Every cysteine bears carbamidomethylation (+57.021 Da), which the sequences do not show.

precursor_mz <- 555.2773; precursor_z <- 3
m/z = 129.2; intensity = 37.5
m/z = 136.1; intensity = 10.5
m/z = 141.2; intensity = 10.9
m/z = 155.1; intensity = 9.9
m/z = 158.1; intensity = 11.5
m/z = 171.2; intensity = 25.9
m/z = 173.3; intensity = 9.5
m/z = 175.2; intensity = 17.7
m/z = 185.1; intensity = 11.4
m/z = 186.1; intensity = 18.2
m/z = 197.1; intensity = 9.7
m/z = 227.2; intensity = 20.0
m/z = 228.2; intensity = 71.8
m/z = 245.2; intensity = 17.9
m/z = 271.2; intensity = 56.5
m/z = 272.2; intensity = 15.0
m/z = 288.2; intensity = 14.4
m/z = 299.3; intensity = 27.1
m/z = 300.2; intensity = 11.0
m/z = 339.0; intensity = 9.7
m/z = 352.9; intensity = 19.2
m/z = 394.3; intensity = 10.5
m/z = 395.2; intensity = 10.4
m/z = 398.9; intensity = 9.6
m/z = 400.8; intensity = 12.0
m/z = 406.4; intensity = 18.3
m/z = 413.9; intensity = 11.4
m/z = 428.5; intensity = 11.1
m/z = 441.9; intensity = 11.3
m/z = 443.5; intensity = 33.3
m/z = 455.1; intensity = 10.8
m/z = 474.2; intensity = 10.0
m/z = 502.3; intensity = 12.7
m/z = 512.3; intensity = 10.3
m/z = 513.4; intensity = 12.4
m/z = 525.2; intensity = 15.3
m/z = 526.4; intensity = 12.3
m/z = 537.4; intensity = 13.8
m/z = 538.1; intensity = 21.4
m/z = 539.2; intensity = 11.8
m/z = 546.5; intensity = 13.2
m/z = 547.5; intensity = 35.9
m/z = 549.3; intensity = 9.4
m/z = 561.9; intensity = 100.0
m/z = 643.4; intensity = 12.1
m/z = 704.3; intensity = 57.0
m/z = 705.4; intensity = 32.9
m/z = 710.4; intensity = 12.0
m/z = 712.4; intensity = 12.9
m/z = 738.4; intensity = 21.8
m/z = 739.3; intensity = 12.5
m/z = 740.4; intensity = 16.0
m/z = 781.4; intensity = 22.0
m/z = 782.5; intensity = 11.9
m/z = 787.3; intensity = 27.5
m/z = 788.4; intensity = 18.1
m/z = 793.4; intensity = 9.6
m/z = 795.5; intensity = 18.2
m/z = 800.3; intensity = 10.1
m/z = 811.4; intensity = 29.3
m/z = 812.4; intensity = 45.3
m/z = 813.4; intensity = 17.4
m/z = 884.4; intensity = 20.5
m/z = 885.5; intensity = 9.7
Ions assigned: 175.2 (y1 +R), 455.1 (y3 +IS[+79.9663]), 228.2 (y3++), 787.3 (y7), 394.3 (y7++), 443.5 (b4), 643.4 (b6 +LS), 740.4 (b7 +P), 561.9 (b11++), 158.1 (y1-NH3), 788.4 (y7 isotope)
Assignment: KTNVLSPHTSGSIS[+79.9663]R
ID confidence: 30%
Runners-up: KTNVLSPHT[+79.9663]SGSISR (25%); KTNVLSPHTS[+79.9663]GSISR (25%); KTNVLSPHTSGS[+79.9663]ISR (20%)
Too few site-determining ions to place the modification firmly.
Species: Homo sapiens | Precursor neutral mass: 1662.810 Da

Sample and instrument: The sample is from Homo sapiens. MS used: Orbitrap Fusion. The fragment scans are low resolution (about ±0.5 m/z).